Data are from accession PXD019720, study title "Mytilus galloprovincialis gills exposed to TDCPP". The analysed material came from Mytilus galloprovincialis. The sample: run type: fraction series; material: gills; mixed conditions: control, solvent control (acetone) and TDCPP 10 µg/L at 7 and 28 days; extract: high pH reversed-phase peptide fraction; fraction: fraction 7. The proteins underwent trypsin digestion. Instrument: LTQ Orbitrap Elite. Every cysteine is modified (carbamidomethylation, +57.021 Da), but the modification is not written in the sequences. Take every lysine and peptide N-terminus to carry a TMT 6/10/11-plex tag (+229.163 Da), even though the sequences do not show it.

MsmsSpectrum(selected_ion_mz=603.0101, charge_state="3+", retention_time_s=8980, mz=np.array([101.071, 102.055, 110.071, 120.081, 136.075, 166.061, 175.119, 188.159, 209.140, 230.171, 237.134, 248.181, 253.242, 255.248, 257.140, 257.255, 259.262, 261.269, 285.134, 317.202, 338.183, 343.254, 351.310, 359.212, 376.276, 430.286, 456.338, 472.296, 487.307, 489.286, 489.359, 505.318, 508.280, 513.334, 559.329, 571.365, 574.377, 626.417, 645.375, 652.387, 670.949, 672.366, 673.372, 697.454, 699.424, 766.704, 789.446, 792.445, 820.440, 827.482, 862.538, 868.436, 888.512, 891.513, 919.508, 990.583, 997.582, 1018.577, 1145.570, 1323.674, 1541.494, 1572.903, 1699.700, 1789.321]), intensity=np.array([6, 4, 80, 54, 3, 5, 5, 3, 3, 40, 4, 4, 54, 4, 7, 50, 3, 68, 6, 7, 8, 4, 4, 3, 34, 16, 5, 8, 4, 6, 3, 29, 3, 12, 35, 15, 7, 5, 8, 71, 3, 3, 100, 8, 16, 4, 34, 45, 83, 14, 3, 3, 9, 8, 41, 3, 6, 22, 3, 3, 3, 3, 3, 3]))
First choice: SLENFVVHFEK (prob. 0.99)
Mods: only the fixed ones | Elemental formula: C79[13C]8H133N17[15N]2O22 | Calculated monoisotopic mass: 1806.0082 Da | Precursor error: +0.2 ppm | Cleavages seen: 10 of 10 | Organism: Mytilus galloprovincialis | Observed mass: 1806.008 Da
Ion assignments: immonium E = 102.055 | immonium H = 110.071 | immonium F = 120.081 | int(VH-CO) = 209.140 | tag ion = 230.171 | int(VH) = 237.134 | int(HF-CO) = 257.140 | int(HF) = 285.134 | b1+ = 317.202 | y1+ = 376.276 | b2+ = 430.286 | y2-H2O+ = 487.307 | y2+ = 505.318 | b3+ = 559.329 | a4+ = 645.375 | y3+ = 652.387 | b4+ = 673.372 | y4+ = 789.446 | a5+ = 792.445 | b5+ = 820.440 | y5+ = 888.512 | a6+ = 891.513 | b6+ = 919.508 | a7+ = 990.583 | b7+ = 1018.577